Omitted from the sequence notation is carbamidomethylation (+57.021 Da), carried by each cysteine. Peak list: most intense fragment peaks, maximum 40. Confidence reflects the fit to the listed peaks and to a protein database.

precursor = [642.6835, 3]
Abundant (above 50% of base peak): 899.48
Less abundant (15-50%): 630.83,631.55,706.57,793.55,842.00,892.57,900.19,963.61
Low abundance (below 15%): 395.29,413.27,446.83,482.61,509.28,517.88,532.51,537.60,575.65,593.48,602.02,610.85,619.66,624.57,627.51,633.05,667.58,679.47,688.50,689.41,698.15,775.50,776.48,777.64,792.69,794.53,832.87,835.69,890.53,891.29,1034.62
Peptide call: K[Label:13C(6)]DETLIEQAVNFLEHK[Label:13C(6)] (high, 99%)
Mods: a heavy SILAC label on K1 and a heavy SILAC label on K16 | Calculated mass: 1925.0297 Da | Bond coverage: 7 of 15 | Source protein: tRNA endonuclease VMS1 (VMS1, Q04311) | Taxon: Saccharomyces cerevisiae | Residues the ladder does not order: K1-L5, Q8-A9, L13-K16
Peak annotations: 446.83 is y7++; 482.61 is y8++ or b8++; 517.88 is b9++; 532.51 is y4; 537.60 is y9-H2O++; 593.48 is b5; 602.02 is y10-H2O++; 610.85 is y10++; 624.57 is b11++; 667.58 is y11++; 679.47 is y5; 688.50 is b6-H2O; 698.15 is b12++; 706.57 is b6; 775.50 is y6-H2O; 776.48 is y6-NH3; 793.55 is y6; 794.53 is y6 isotope; 835.69 is b7; 892.57 is y7; 963.61 is y8 or b8; 1034.62 is b9

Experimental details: The sample was sourced from Saccharomyces cerevisiae. The sample: run type: fraction series; material: mother cells; time: one synchronized cell cycle from virgin G1 cells; fraction: 5. Protein cleavage by trypsin. Spectra were acquired on LTQ Orbitrap. The fragment scans are low resolution (about ±0.5 m/z).